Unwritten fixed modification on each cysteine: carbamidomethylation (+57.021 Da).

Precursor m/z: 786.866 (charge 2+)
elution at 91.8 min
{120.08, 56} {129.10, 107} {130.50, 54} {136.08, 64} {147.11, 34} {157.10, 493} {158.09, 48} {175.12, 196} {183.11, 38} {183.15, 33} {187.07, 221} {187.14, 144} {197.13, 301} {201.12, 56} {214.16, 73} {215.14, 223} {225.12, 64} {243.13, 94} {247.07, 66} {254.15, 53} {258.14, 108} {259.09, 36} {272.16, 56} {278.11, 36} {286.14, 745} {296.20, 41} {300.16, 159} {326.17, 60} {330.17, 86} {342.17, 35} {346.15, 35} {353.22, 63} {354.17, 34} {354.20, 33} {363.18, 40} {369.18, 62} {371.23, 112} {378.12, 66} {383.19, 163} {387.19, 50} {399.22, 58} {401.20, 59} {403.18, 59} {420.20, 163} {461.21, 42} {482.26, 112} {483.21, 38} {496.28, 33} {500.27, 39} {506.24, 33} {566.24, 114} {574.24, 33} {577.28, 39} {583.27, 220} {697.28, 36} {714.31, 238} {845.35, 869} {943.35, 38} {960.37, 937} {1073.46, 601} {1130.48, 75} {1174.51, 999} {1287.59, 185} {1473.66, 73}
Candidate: unknown
Precursor neutral mass: 1571.717 Da

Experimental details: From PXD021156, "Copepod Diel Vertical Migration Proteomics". Sample details: organism: Pleuromamma xiphias; material: whole body (single copepod); setting: open ocean, subtropical Atlantic, plankton tow. The peptides result from digestion with trypsin. Acquisition details: instrument Q Exactive, fragmentation HCD.